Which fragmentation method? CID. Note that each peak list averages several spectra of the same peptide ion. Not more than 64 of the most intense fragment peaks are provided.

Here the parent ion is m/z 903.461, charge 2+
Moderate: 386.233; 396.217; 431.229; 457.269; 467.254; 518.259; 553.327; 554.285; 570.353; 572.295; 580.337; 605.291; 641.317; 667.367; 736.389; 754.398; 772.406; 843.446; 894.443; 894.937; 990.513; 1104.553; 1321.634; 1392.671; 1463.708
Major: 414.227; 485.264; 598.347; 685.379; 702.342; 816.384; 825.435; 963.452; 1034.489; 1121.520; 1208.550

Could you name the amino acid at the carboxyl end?
That is arginine (R).

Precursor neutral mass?
It is 1804.907 Da, since (m/z − 1.00728) × 2 gives that value.

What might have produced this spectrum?
1. ASALAALSSAFNPSSQQR - 99%

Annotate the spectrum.
431.229 (y(3)), 518.259 (y(4)), 605.291 (y(5)), 702.342 (y(6)), 816.384 (y(7)), 963.452 (y(8)), 1034.489 (y(9)), 1121.520 (y(10)), 1208.550 (y(11)), 1321.634 (y(12)), 1392.671 (y(13)), 1463.708 (y(14)), 414.227 (b(5)), 485.264 (b(6)), 598.347 (b(7)), 685.379 (b(8)), 772.406 (b(9)), 843.446 (b(10)), 990.513 (b(11)), 1104.553 (b(12)), 396.217 (b(5)-H2O), 467.254 (b(6)-H2O), 580.337 (b(7)-H2O), 667.367 (b(8)-H2O), 754.398 (b(9)-H2O), 825.435 (b(10)-H2O), 386.233 (a(5)), 457.269 (a(6)), 570.353 (a(7)), 894.443 (precursor-H2O^2), 894.937 (precursor-NH3^2)